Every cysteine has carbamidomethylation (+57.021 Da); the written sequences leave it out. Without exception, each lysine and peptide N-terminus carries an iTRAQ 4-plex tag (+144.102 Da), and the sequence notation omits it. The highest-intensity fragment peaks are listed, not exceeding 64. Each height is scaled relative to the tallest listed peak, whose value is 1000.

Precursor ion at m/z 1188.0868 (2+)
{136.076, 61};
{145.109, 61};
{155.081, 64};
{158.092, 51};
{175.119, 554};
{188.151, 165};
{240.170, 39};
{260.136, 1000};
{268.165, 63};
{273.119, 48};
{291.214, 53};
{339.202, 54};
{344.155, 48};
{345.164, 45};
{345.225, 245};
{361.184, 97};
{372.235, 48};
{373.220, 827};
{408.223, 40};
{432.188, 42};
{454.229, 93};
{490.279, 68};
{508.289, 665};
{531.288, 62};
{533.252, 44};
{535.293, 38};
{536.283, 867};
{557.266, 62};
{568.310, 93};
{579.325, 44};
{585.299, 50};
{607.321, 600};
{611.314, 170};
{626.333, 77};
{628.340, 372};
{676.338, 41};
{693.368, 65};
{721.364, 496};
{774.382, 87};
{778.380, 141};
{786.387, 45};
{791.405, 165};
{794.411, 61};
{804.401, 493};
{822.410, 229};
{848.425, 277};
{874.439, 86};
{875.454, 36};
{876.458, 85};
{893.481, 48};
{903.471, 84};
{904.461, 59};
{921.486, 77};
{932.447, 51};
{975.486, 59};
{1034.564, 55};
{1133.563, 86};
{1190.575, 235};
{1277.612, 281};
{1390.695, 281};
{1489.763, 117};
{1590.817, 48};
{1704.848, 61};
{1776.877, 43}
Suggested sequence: DLYANTVLSGGTTM[Oxidation]YPGIADR, 0.50; or DLYANTVLSGGTTM[Oxidation]YPGLADR, 0.50
I/L variants: identical fragment masses.
Measured neutral mass: 2374.159 Da
Explained peaks under the best match: imm(Y) = 136.076; intact tag = 145.109; internal PG = 155.081; y1-NH3 = 158.092; y1 = 175.119; b1 = 260.136; internal PGI = 268.165; y2-NH3 = 273.119; internal PGIA = 339.202; y3-NH3 = 344.155; a2 = 345.225; y3 = 361.184; b2 = 373.220; internal PGIAD = 454.229; a3 = 508.289; y5 = 531.288; b3 = 536.283; a4 = 579.325; b4 = 607.321; y6-NH3 = 611.314; y6 = 628.340; a5 = 693.368; b5 = 721.364; y7-NH3 = 774.382; y7 = 791.405; a6 = 794.411; b6-H2O = 804.401; b6 = 822.410; y8-CH4SO = 874.439; a7 = 893.481; b7-H2O = 903.471; b7-NH3 = 904.461; b7 = 921.486; y9-CH4SO = 975.486; b8 = 1034.564; y11-CH4SO = 1133.563; y12-CH4SO = 1190.575; y13-CH4SO = 1277.612; y14-CH4SO = 1390.695; y15-CH4SO = 1489.763; y16-CH4SO = 1590.817; y17-CH4SO = 1704.848

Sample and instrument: This sample is of Mus musculus origin. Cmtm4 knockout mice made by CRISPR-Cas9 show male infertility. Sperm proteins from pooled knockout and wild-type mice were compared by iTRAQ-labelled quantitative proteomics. Conditions of this sample: material: sperm; itraq mix: Cmtm4 knockout and wild type. Digest: trypsin. Mass spectrometer used: Q Exactive.